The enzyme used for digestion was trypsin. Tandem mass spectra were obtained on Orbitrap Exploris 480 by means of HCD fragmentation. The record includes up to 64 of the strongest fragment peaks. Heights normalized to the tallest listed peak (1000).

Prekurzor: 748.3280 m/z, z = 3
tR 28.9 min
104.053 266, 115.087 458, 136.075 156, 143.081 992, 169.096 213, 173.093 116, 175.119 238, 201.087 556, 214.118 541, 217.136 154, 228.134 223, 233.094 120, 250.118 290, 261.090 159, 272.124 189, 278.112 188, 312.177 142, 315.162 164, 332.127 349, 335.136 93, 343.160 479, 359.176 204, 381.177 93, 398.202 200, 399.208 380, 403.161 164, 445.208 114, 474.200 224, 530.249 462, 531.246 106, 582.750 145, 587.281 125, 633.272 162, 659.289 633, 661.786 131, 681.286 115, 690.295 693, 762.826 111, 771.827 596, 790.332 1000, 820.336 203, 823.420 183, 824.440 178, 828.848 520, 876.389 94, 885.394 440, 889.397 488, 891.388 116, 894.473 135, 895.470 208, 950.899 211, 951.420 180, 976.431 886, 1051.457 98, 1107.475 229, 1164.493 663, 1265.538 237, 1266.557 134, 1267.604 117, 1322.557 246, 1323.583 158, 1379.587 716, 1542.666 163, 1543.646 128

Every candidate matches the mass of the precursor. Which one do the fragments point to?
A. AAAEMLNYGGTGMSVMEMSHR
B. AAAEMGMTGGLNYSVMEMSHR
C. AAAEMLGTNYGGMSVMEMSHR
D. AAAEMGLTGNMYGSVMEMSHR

A
Ion types: b and y; matched: 26 for A, 16 for B, 20 for C and 15 for D.

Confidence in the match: 99%
Peak identities: Imm-M (104.053) | a2 (115.087) | Imm-Y (136.075) | b2 (143.081) | internal AE-28 (173.093) | y1 (175.119) | internal AE (201.087) | b3 (214.118) | internal LN (228.134) | internal EM-28 (233.094) | internal NY-28 (250.118) | internal EM (261.090) | internal AAE (272.124) | internal NY (278.112) | y2 (312.177) | internal AEM (332.127) | internal NYG (335.136) | b4 (343.160) | internal MLN (359.176) | y3 (399.208) | internal AAEM (403.161) | y7^2 (445.208) | b5 (474.200) | y4 (530.249) | y10^2 (582.750) | b6 (587.281) | y11^2 (633.272) | y5 (659.289) | y12^2 (661.786) | y13-18^2 (681.286) | y13^2 (690.295) | y14-18^2 (762.826) | y14^2 (771.827) | y6 (790.332) | y15-17^2 (820.336) | y15^2 (828.848) | y16-18^2 (876.389) | y16^2 (885.394) | y7 (889.397) | y8 (976.431) | y9 (1107.475) | y10 (1164.493) | y11 (1265.538) | y12 (1322.557) | y13 (1379.587)